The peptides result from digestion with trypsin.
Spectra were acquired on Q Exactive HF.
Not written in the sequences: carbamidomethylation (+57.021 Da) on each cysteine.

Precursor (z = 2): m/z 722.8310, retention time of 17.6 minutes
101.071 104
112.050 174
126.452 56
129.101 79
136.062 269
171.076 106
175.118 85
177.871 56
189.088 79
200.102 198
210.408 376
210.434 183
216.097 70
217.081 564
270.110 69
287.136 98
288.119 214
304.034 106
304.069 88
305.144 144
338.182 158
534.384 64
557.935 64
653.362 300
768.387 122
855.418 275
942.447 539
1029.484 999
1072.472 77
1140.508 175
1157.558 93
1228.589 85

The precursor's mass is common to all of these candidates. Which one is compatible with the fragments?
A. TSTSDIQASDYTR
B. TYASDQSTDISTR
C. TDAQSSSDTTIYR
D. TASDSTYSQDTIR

The answer is C.

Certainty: confident, 99%
Annotated peaks: 1029.484: y(9), 217.081: b(2), 942.447: y(8), 653.362: y(5), 855.418: y(7), 288.119: b(3), 200.102: internal AQ, 1140.508: y(10)-NH3, 338.182: y(2), 768.387: y(6), 101.071: imm. Q, 287.136: internal AQS, 1228.589: y(11), 175.118: y(1), 189.088: a(2), 216.097: internal QS, 270.110: b(3)-H2O